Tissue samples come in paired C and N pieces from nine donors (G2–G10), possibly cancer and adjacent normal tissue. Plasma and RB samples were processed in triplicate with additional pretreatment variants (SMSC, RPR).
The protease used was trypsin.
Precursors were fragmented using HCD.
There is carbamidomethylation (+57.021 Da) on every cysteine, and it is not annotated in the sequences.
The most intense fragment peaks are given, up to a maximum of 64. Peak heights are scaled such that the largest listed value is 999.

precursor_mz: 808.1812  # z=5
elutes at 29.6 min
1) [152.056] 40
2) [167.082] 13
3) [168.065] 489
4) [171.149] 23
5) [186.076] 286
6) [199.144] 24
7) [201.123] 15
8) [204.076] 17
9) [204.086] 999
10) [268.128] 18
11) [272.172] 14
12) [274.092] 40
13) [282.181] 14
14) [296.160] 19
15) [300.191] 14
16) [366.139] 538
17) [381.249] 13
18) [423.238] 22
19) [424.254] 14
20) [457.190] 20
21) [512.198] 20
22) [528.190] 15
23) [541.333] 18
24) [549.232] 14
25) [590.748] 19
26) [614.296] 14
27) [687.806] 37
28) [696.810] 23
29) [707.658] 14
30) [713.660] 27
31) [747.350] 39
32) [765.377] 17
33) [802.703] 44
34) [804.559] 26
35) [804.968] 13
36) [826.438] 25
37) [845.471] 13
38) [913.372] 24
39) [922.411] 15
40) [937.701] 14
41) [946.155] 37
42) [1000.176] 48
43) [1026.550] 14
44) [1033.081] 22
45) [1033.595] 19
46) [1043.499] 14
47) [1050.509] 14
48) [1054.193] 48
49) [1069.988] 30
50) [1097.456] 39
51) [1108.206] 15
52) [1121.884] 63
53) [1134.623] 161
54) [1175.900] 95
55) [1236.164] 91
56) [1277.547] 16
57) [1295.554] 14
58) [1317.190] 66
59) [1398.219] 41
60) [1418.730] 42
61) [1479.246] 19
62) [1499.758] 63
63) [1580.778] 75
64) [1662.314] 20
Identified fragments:
826.438  y_7
1026.550  y_9 +SI
199.144  b_2 +VV
300.191  b_3 +T
541.333  b_6 +VAA
282.181  b_3-H2O
381.249  b_4-H2O
171.149  a_2
168.065  HexNAc-2H2O
186.076  HexNAc-H2O
204.086  HexNAc
366.139  HexHexNAc
512.198  HexHexNAcFuc
528.190  Hex2HexNAc
1033.081  Y0++
1134.623  Y1++
1236.164  Y2++
1317.190  Y3++
1398.219  Y4++
1479.246  Y5++
201.123  internal-VT
Assignment: VVTVAALGTNISIHKDEIGK, glycosylated (about 1972 Da of glycan, composition uncertain) (0.90)